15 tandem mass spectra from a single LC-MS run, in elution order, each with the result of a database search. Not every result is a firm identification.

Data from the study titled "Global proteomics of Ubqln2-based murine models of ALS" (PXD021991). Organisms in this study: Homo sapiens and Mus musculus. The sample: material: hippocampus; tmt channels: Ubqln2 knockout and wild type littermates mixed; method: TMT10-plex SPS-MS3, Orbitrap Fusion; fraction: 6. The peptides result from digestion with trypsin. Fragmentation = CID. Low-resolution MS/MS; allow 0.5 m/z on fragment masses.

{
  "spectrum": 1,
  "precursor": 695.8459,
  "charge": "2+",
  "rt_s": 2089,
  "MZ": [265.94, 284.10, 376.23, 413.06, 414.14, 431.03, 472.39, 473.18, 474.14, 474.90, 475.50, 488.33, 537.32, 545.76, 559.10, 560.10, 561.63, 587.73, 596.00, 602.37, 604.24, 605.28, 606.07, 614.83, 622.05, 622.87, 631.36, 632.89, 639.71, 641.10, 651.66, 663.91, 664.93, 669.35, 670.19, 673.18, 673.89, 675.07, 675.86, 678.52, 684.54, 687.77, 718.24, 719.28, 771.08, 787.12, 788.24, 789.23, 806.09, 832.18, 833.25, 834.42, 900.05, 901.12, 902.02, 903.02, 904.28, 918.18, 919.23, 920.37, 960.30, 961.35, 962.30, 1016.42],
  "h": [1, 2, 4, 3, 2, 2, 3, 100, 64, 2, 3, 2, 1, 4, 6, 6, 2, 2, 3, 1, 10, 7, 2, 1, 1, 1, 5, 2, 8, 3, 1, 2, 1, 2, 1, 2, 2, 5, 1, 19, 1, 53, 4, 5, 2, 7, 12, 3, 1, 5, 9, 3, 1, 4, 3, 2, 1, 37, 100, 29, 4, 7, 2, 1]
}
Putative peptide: [Acetyl]-ASTEGANNMPK[TMT6plex]
Match confidence: 99%
Chemical formula: C54[13C]4H96N15[15N]O21S; Monoisotopic mass: 1389.6761 Da; Precursor error: +0.8 ppm
Ions assigned:
ion	m/z
y1	376.23
b4-H2O	413.06
y2	473.18
b6	559.10
y3	604.24
y10²⁺	639.71
precursor-NH3²⁺	687.77
y4	718.24
b8	787.12
b9-NH3	901.12
b9	918.18
y7	960.30

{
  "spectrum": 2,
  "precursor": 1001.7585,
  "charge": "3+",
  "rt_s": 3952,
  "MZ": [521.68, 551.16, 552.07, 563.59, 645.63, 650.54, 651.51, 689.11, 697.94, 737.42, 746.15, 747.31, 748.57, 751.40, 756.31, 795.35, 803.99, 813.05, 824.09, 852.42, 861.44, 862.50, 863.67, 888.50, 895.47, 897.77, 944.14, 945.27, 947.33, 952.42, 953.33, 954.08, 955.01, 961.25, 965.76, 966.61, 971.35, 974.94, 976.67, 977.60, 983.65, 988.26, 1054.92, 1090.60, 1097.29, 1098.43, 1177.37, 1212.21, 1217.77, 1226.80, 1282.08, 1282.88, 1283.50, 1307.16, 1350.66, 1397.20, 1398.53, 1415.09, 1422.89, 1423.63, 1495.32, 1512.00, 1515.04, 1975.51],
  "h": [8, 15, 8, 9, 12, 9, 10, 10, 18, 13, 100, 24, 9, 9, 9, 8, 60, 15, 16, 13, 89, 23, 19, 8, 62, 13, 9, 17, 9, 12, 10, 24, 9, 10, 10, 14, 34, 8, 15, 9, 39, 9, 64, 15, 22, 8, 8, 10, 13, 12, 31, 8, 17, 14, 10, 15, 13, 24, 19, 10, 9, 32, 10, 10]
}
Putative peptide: [TMT6plex]-RYEPYGMYSDDDANSDASSVC[Carbamidomethyl]SER
Match confidence: 99%
Chemical formula: C120[13C]4H184N33[15N]O49S2; Monoisotopic mass: 3002.2497 Da; Precursor error: +1.3 ppm
Ions assigned:
ion	m/z
y4	551.16
b7²⁺	563.59
b10²⁺	746.15
b11²⁺	803.99
y7	824.09
b12-H2O²⁺	852.42
b12²⁺	861.44
y8	895.47
b14²⁺	954.08
b15-H2O²⁺	988.26
b16²⁺	1054.92
b17²⁺	1090.60
y10	1097.29
y10 13C	1098.43
b19²⁺	1177.37
b20²⁺	1226.80
y12	1282.08
b21²⁺	1307.16
b22²⁺	1350.66
y13	1397.20
b23²⁺	1415.09

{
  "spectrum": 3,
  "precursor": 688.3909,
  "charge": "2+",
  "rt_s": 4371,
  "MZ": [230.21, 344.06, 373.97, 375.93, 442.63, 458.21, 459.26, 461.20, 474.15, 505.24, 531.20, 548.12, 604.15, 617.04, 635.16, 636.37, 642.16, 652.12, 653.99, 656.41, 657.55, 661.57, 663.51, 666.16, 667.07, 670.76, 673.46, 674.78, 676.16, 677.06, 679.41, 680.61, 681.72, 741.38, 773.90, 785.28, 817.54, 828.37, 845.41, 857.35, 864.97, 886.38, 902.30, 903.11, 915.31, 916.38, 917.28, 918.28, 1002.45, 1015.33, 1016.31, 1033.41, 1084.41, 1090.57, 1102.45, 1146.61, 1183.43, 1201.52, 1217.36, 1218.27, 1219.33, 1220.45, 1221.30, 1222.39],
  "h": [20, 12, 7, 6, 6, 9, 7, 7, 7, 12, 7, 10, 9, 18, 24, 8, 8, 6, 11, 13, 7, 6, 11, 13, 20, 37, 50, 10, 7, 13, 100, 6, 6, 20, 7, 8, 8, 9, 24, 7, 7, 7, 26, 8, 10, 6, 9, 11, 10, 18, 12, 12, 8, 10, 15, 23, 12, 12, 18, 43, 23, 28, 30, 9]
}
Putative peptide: [TMT6plex]-GSSSSPLGISVR
Match confidence: 99%
Chemical formula: C55[13C]4H103N16[15N]O20; Monoisotopic mass: 1374.7670 Da; Precursor error: +0.2 ppm
Ions assigned:
ion	m/z
y3-NH3	344.06
b2	373.97
y9²⁺	458.21
b3	461.20
y4	474.15
y5	531.20
b4	548.12
b5	635.16
precursor-H2O²⁺	679.41
y7	741.38
y8	828.37
b7	845.41
b8	902.30
b8 13C	903.11
y9	915.31
y9 13C	916.38
y10	1002.45
b9	1015.33
b9 13C	1016.31
b10-H2O	1084.41
b10	1102.45
b11-H2O	1183.43
b11	1201.52

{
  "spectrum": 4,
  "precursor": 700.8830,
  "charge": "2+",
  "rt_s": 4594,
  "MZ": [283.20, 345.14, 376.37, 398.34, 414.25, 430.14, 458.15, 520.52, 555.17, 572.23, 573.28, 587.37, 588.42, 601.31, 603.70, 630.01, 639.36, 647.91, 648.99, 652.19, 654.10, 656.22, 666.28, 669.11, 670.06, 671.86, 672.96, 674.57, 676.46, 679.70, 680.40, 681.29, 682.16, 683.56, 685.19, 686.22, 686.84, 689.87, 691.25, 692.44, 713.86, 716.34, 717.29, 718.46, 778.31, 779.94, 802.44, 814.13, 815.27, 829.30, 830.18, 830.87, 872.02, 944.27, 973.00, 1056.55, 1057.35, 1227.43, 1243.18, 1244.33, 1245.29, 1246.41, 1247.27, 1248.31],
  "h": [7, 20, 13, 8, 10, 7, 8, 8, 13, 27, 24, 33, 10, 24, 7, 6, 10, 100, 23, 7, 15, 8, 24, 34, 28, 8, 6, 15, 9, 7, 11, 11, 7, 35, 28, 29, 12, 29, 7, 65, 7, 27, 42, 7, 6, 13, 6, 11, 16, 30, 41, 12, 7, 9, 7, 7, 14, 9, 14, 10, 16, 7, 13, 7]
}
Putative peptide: [TMT6plex]-DLEEIPSNVR
Match confidence: 98%
Chemical formula: C57[13C]4H102N15[15N]O21; Monoisotopic mass: 1399.7510 Da; Precursor error: +0.3 ppm
Ions assigned:
ion	m/z
b1	345.14
a2	430.14
b2	458.15
y5-NH3	555.17
y5	572.23
b3	587.37
b3 13C	588.42
y6	685.19
b4	716.34
b5	829.30
y9	1056.55

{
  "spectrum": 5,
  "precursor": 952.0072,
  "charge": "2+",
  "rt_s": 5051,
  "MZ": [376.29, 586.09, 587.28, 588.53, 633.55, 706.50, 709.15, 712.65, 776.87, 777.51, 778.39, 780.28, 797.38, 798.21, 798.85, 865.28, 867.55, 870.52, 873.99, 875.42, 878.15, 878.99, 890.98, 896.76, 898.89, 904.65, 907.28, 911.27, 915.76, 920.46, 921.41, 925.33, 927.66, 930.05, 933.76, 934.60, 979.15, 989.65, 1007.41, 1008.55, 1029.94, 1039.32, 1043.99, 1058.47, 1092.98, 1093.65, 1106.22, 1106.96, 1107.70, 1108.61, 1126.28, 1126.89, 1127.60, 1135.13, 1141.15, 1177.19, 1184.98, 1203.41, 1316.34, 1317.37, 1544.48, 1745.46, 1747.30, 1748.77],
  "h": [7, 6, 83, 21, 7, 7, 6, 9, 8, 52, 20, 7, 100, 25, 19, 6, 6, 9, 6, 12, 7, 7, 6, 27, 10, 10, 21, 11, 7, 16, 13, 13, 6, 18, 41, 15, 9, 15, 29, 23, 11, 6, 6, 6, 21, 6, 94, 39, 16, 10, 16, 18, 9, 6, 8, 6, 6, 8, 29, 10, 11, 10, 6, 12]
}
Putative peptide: [TMT6plex]-ESSEDTEVPLPNK[TMT6plex]
Match confidence: 99%
Chemical formula: C76[13C]8H137N17[15N]2O30; Monoisotopic mass: 1901.9988 Da; Precursor error: +0.6 ppm
Ions assigned:
ion	m/z
y1	376.29
y3	587.28
b5	777.51
b5 13C	778.39
y5-NH3	780.28
y5	797.38
y5 13C	798.21
b6	878.15
y6	896.76
b7	1007.41
b7 13C	1008.55
b8	1106.22
b9	1203.41

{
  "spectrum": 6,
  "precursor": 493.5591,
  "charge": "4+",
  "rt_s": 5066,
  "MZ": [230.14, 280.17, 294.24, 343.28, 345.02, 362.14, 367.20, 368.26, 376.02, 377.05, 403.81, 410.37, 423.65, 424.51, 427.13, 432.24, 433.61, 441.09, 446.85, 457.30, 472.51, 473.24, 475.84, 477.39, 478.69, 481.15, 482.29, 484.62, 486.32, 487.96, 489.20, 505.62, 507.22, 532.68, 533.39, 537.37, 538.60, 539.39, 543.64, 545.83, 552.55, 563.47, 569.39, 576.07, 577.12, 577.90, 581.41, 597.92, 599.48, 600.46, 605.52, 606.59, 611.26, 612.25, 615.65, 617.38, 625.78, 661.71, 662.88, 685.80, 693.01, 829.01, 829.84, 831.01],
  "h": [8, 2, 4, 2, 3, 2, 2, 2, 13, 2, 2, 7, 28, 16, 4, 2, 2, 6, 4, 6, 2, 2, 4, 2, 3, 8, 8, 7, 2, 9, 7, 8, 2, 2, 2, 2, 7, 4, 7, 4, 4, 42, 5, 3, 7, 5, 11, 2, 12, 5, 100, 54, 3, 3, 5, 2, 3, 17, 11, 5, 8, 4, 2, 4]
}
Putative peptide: [TMT6plex]-K[TMT6plex]YMEDLK[TMT6plex]K[TMT6plex]
Match confidence: 99%
Chemical formula: C79[13C]16H159N15[15N]4O22S; Monoisotopic mass: 1970.2046 Da; Precursor error: +1.4 ppm
Ions assigned:
ion	m/z
b2²⁺ or y1	376.02
y4²⁺	481.15
b4²⁺	505.62
y5²⁺	545.83
b5²⁺	563.47
y7²⁺	693.01

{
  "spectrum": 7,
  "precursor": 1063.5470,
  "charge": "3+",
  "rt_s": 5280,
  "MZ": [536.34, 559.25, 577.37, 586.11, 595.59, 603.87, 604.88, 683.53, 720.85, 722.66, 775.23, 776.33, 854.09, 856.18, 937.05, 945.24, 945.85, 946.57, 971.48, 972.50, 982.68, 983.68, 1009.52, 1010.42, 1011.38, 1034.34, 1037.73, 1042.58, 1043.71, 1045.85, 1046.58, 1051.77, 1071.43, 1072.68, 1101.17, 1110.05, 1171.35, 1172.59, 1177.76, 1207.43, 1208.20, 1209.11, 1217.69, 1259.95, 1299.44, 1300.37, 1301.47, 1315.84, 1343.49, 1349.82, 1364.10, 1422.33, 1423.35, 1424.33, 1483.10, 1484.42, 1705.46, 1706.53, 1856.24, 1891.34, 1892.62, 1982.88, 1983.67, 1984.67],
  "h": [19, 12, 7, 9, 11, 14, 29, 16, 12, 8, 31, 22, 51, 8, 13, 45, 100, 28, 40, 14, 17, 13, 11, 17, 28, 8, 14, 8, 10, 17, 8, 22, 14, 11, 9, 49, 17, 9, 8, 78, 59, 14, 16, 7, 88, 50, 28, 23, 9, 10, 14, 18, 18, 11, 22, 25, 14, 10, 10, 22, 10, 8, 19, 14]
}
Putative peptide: [TMT6plex]-TEVSEPVVTQPSPSVSQPSSSQSEEK[TMT6plex]
Match confidence: 90%
Chemical formula: C129[13C]8H224N32[15N]2O52; Monoisotopic mass: 3187.6138 Da; Precursor error: +1.7 ppm
Ions assigned:
ion	m/z
b3	559.25
b5	775.23
y16²⁺	945.85
b7	971.48
b7 13C	972.50
y17²⁺	1009.52
a8	1042.58
y19²⁺ or y8	1110.05
b9	1171.35
y9	1207.43
b10	1299.44
b10 13C	1300.37
y23²⁺	1315.84
y11	1422.33
y11 13C	1423.35
y14	1705.46
y14 13C	1706.53

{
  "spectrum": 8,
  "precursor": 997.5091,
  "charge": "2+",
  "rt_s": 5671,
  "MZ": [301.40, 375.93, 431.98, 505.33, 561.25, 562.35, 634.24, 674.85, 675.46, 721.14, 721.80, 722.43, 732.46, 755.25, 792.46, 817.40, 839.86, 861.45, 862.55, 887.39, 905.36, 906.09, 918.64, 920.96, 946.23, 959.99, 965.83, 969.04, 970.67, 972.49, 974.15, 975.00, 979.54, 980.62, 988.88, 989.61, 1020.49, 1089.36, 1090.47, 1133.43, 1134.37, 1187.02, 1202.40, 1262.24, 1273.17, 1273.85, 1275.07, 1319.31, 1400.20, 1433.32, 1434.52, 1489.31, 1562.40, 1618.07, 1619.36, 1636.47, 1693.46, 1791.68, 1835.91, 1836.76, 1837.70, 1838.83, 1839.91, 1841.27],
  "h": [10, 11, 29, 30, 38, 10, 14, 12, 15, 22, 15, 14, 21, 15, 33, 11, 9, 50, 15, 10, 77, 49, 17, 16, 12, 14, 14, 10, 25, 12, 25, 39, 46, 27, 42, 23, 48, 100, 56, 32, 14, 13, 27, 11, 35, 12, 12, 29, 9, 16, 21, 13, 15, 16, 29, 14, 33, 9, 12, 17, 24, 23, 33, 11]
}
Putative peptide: [TMT6plex]-AMENGEIDLASEEK[TMT6plex]
Match confidence: 99%
Chemical formula: C78[13C]8H142N18[15N]2O31S; Monoisotopic mass: 1993.0080 Da; Precursor error: -2.2 ppm
Ions assigned:
ion	m/z
y1	375.93
b2	431.98
y2	505.33
b3	561.25
b3 13C	562.35
y3	634.24
y4	721.14
y5	792.46
b6	861.45
b6 13C	862.55
y6-H2O	887.39
y6	905.36
b7	974.15
y7	1020.49
b8	1089.36
b8 13C	1090.47
y8	1133.43
y8 13C	1134.37
b9	1202.40
y10	1319.31
b12	1489.31
y12	1562.40
y13	1693.46

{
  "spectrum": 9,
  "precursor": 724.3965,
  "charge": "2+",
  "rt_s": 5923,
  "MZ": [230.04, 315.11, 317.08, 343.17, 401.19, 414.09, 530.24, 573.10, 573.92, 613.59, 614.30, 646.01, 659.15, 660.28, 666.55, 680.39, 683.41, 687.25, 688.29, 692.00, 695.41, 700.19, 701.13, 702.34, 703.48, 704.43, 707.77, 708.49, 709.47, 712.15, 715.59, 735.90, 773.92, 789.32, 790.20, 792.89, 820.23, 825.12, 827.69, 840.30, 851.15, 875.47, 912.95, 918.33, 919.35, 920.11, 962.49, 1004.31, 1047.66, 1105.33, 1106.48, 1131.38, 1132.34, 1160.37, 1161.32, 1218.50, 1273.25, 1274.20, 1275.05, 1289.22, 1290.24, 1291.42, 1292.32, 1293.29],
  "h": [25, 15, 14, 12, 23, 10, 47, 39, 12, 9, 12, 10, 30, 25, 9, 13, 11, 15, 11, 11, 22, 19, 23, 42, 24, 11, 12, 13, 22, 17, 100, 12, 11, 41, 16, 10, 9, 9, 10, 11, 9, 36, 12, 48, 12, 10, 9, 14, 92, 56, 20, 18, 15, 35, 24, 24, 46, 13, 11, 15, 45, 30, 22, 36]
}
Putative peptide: [TMT6plex]-LTESEEELLR
Match confidence: 99%
Chemical formula: C59[13C]4H107N14[15N]O23; Monoisotopic mass: 1446.7769 Da; Precursor error: +1.1 ppm
Ions assigned:
ion	m/z
a1	315.11
b1	343.17
y3	401.19
y4	530.24
b3	573.10
b3 13C	573.92
y5	659.15
precursor-H2O²⁺	715.59
b5	789.32
b5 13C	790.20
y7	875.47
b6	918.33
b6 13C	919.35
y8	1004.31
y9	1105.33
y9 13C	1106.48
b8	1160.37
b8 13C	1161.32

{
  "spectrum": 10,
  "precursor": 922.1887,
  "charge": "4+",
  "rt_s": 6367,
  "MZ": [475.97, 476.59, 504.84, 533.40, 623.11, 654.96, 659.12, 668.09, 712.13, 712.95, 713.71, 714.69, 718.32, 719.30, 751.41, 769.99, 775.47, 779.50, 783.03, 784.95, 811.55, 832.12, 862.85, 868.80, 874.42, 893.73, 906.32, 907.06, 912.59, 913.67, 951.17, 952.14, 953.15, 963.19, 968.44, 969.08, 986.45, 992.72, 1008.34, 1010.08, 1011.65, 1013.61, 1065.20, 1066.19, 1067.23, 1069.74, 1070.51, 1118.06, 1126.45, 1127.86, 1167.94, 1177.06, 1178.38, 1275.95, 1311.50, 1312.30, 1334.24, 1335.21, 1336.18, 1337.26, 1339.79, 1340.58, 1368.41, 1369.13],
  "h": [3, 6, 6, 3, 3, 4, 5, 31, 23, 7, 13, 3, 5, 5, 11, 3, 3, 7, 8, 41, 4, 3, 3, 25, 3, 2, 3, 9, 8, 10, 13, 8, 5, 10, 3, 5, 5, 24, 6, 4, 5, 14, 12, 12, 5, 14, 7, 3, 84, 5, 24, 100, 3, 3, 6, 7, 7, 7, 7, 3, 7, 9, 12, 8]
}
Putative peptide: [TMT6plex]-LQLGTSQEGQGQTGSHGELLTPTAGGPAAGC[Carbamidomethyl]C[Carbamidomethyl]C[Carbamidomethyl]R
Match confidence: 90%
Chemical formula: C146[13C]4H246N47[15N]O54S3; Monoisotopic mass: 3684.7246 Da; Precursor error: +0.3 ppm
Ions assigned:
ion	m/z
y4	654.96
y13²⁺	668.09
y5	712.13
y5 13C	712.95
y6	783.03
y8	951.17
y8 13C	952.14
y19²⁺	992.72
y9	1008.34
y10	1065.20
b19²⁺	1069.74
b20²⁺ or b9-NH3	1126.45
b21-NH3²⁺ or b21-H2O²⁺	1167.94
b21²⁺	1177.06
y13	1334.24
y13 13C	1335.21
b26²⁺	1368.41

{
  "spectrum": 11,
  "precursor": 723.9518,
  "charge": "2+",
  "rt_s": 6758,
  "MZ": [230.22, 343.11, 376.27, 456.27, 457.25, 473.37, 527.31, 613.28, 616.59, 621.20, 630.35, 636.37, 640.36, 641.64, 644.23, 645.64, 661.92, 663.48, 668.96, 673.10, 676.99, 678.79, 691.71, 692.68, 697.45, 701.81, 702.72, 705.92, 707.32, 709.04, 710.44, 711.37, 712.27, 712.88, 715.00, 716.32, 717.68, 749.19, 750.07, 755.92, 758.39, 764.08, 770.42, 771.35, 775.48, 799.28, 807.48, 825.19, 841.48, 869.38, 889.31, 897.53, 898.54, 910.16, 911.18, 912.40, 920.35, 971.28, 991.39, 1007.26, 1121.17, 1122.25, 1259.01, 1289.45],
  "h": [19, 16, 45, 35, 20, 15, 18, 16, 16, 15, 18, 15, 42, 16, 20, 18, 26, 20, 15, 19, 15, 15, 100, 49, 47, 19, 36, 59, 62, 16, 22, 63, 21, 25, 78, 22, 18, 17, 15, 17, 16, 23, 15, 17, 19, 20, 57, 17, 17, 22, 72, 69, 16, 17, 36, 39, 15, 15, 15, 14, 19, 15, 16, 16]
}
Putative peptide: [TMT6plex]-LLALGSGETK[TMT6plex]
Match confidence: 99%
Chemical formula: C59[13C]8H117N13[15N]2O19; Monoisotopic mass: 1445.8859 Da; Precursor error: +2.2 ppm
Ions assigned:
ion	m/z
b1	343.11
y1	376.27
b2	456.27
b3	527.31
b4	640.36
y4	663.48
b5	697.45
precursor-H2O²⁺	715.00
y6	807.48
b7	841.48
y8	991.39

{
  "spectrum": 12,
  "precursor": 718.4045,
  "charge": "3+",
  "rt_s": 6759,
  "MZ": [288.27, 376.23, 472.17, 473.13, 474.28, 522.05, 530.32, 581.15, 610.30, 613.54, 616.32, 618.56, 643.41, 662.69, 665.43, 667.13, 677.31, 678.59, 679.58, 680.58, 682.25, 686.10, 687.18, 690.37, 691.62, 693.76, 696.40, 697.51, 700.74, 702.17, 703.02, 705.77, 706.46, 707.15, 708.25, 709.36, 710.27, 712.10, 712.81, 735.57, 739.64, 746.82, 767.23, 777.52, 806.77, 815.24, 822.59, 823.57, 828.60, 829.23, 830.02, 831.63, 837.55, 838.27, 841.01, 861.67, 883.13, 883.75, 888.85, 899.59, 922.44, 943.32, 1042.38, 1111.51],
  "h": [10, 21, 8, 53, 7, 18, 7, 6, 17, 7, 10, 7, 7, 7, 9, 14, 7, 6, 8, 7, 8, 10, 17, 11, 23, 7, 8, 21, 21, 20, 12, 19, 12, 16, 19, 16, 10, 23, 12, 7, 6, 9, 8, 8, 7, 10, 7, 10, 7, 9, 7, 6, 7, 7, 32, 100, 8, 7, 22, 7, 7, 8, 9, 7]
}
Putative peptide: [TMT6plex]-DATVAQQVLSDSVHPK[TMT6plex]
Match confidence: 99%
Chemical formula: C88[13C]8H159N23[15N]2O30; Monoisotopic mass: 2152.1894 Da; Precursor error: +1.1 ppm
Ions assigned:
ion	m/z
y1	376.23
y2	473.13
y2 13C	474.28
b8²⁺	522.05
y3	610.30
b4	616.32
b5	687.18
y4	709.36
b6	815.24
b14²⁺	841.01
b7	943.32
b8	1042.38
y8	1111.51

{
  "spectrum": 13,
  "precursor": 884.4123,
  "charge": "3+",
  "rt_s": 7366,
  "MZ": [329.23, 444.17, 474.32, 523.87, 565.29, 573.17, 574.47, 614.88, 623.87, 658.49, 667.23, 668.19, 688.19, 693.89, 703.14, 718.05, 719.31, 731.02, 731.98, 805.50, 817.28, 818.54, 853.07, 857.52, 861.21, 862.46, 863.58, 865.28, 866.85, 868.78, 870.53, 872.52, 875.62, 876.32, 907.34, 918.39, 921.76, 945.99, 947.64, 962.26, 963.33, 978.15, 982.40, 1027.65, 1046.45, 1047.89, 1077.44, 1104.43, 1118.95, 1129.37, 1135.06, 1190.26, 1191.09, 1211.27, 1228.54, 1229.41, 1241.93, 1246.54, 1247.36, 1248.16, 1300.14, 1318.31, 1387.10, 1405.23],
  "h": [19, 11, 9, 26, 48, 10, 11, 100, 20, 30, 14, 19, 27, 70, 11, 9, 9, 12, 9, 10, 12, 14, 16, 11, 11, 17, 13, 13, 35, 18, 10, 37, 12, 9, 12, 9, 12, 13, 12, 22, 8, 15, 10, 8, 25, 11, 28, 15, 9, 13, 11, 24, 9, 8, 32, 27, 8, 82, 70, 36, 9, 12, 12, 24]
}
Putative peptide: [TMT6plex]-EQFIEAVTVSAGDEEEDEDGPR
Match confidence: 99%
Chemical formula: C108[13C]4H172N27[15N]O46; Monoisotopic mass: 2650.2085 Da; Precursor error: +2.5 ppm
Ions assigned:
ion	m/z
y3	329.23
y4	444.17
y5	573.17
y6	688.19
b11-H2O²⁺	693.89
y13²⁺ or b11²⁺	703.14
y7	817.28
b5	876.32
b16²⁺	982.40
b7	1046.45
b18²⁺	1104.43
y10	1190.26
y10 13C	1191.09
b9-H2O	1228.54
b9-H2O 13C	1229.41
b9	1246.54
y12	1318.31

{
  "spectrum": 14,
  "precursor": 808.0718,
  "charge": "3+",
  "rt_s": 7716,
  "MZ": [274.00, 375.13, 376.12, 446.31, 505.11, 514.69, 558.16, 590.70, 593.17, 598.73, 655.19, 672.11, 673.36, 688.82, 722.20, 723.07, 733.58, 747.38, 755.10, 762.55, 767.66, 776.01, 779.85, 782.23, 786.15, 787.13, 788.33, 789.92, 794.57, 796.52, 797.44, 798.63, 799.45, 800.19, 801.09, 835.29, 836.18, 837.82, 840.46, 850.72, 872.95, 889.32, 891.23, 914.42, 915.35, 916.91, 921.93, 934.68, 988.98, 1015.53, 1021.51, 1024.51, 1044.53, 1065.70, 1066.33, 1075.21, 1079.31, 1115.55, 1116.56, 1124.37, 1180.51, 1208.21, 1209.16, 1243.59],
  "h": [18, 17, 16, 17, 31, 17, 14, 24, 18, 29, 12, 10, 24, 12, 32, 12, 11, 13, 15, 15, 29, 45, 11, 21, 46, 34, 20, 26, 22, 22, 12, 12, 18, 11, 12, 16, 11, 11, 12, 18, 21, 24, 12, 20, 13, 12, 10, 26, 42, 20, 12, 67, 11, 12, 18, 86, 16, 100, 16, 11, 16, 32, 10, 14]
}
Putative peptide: [TMT6plex]-TSSPAIQNSVEDELEM[Oxidation]ATVR
Match confidence: 99%
Chemical formula: C97[13C]4H169N26[15N]O39S; Monoisotopic mass: 2421.1896 Da; Precursor error: +1.6 ppm
Ions assigned:
ion	m/z
y2	274.00
y3	375.13
y4	446.31
b3	505.11
y5	593.17
b5-H2O	655.19
b5	673.36
y6	722.20
y6 13C	723.07
y13²⁺	755.10
b6	786.15
b13²⁺	794.57
y7	835.29
y7 13C	836.18
b14²⁺	850.72
b7	914.42
b16²⁺	988.98
b17-H2O²⁺	1015.53
b17²⁺	1024.51
b18²⁺	1075.21
y9	1079.31
b9	1115.55
b9 13C	1116.56
b19²⁺	1124.37
y10	1208.21
y10 13C	1209.16

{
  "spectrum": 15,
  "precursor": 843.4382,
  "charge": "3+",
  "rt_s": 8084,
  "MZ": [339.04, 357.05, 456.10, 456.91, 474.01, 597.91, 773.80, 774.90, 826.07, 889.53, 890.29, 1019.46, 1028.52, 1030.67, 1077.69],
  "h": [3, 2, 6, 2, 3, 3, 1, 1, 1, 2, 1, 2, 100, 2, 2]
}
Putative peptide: [Acetyl]-ASSSVPPATAPAAAGGPGPGFGFASK[TMT6plex]
Match confidence: 60%
Ions assigned:
ion	m/z
b5	474.01
y21²⁺	1028.52
y22²⁺	1077.69